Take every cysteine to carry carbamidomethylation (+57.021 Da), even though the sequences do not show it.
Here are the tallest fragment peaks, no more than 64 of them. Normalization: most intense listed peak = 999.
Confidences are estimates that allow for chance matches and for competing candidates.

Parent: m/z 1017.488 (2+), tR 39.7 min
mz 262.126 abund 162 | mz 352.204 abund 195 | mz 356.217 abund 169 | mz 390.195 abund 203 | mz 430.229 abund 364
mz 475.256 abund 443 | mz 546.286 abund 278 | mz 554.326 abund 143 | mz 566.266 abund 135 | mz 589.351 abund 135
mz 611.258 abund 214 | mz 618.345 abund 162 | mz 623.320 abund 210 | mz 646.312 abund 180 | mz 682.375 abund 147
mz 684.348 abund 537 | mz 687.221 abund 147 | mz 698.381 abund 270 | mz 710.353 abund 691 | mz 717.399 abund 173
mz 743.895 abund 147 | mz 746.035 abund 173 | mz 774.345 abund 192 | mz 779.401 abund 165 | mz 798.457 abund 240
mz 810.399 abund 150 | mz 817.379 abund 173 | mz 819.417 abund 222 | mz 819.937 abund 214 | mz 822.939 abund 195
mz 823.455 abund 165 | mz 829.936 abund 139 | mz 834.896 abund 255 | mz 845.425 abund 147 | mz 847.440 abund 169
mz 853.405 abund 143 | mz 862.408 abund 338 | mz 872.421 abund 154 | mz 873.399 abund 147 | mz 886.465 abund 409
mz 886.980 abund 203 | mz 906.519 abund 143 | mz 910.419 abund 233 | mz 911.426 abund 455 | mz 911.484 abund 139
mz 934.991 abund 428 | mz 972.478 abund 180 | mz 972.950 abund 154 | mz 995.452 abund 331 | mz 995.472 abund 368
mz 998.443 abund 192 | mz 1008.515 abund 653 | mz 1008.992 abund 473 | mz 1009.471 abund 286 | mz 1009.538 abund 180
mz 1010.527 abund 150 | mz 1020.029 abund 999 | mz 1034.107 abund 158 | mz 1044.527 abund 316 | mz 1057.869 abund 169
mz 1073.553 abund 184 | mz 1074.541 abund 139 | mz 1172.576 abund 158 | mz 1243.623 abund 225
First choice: TLDQWFAEYAVSHQNPK (prob. 90%)
PTMs: none; Theoretical neutral mass: 2032.9643 Da; Bond coverage: 5 of 16; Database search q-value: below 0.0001
Fragment ions:
mz,ion
710.353,y6
1008.992,parent-NH3++
862.408,b7
910.419,y15++
1243.623,y11
623.320,y5
774.345,b6-NH3
1172.576,y10

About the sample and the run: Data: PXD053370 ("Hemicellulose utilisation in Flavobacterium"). The biological material was derived from Flavobacterium sp. F52. Experimental condition: strain: DSM2064 (UW101); material: whole cells; medium: minimal A medium with xyloglucan. The proteins underwent trypsin digestion. The mass spectrometer used for acquisition was Orbitrap Fusion.